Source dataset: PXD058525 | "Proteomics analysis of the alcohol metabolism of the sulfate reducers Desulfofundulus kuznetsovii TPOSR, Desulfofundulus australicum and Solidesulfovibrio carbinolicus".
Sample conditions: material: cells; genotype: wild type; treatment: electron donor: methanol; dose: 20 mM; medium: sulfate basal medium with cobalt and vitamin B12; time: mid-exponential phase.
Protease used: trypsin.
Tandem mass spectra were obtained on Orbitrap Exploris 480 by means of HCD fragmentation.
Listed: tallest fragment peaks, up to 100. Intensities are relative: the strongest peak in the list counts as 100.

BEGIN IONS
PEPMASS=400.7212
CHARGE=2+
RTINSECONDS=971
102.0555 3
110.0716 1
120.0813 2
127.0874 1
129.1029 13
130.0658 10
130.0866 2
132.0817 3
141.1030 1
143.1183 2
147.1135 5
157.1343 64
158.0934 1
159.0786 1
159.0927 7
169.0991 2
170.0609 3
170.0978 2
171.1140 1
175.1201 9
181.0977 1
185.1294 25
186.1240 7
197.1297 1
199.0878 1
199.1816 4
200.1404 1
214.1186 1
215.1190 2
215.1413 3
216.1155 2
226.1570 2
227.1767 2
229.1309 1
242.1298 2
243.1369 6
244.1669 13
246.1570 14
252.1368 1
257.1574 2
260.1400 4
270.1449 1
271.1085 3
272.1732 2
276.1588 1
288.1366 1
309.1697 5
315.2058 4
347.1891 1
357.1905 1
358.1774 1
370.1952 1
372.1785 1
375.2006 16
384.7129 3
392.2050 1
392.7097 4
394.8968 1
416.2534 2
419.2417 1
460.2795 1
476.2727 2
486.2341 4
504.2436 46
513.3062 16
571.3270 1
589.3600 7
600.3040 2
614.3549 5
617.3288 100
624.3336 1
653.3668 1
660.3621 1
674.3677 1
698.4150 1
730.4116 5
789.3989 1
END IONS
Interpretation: WTPTAPK [high]
Modifications: none
Monoisotopic mass: 799.4228 Da
Share of listed intensity explained: 17%
From protein: D-lactate dehydrogenase (cytochrome) (C3Y92_11995, A0A4P6HL31)
Protein positions: 693-699
Neutral mass: 799.428 Da
Peptide ends: one end was not made by the enzyme
Stretches of unproven order: none
Peaks accounted for: y1 147.1135, y2 244.1669, y3 315.2058, y4 416.2534, y5 513.3062, y5++ 257.1574, y6 614.3549, b2 288.1366, b4 486.2341, y1-H2O 129.1029, y1-NH3 130.0866, y2-H2O 226.1570, a2 260.1400, a3 357.1905, precursor-NH3++ 392.2050, immonium W 159.0927